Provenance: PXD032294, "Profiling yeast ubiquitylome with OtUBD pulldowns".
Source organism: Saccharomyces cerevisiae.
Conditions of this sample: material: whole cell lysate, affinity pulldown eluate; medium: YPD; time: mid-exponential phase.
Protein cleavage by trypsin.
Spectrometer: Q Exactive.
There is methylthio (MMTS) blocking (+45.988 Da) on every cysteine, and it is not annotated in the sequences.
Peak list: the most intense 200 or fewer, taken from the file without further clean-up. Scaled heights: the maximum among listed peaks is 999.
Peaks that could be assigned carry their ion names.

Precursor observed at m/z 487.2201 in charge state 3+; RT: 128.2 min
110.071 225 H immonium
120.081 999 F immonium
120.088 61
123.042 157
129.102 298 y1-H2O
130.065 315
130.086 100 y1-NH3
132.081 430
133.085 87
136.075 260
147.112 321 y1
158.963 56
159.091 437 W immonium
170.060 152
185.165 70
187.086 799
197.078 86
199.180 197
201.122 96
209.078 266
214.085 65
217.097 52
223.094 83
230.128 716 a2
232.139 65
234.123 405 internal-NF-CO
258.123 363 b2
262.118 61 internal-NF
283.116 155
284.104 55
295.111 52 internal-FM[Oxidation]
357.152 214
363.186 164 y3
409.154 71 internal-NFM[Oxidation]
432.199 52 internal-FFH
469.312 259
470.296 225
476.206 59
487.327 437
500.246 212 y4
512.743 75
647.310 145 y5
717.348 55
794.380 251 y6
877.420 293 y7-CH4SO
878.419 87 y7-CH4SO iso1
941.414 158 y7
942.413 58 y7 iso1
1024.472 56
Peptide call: AWNFM[Oxidation]FFHSEK
Match confidence: high, 98%
Modifications: oxidation on M5
Mass error: -0.4 ppm
Share of listed intensity explained: 53%
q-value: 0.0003
Source protein: Ceramide-binding protein SVF1 (SVF1, Q05515)
Species: Saccharomyces cerevisiae
Precursor neutral mass: 1458.638 Da
Residues the ladder does not order: A1-W2, N3-F4, S9-E10